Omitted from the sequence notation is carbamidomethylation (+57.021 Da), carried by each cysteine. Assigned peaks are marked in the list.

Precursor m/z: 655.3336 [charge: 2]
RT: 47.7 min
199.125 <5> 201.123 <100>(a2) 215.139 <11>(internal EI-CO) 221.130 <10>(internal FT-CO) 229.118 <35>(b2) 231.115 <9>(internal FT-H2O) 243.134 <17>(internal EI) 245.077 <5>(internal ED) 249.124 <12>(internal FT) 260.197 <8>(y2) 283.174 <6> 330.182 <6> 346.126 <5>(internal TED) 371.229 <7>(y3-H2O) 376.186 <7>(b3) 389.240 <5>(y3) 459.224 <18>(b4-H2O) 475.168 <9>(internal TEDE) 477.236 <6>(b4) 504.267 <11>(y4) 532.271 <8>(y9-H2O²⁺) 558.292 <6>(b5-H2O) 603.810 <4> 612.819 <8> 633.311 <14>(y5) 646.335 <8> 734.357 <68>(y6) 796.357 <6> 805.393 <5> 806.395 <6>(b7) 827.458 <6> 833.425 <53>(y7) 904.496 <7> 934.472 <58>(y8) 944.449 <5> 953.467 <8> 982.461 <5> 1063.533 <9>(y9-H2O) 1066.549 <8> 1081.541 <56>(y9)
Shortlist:
1. DIFTVTEDEIK | 99%
PTMs: none; Theoretical neutral mass: 1308.6449 Da; Precursor error: +5.9 ppm; Share of listed intensity explained: 86%; Protein match: Serine racemase (SRR, Q9GZT4); Position in protein: 258-268; Protein's organism: Homo sapiens; Observed mass: 1308.653 Da; Order not shown by the fragments: D1-I2, I10-K11

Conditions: Biological source: Homo sapiens. Experimental condition: run type: fraction series; material: cell lysate tryptic digest; method: 2D SCX-RP UHPLC-MS/MS, short gradients; fraction: SCX 5 mM salt step. Fragmentation was done with HCD.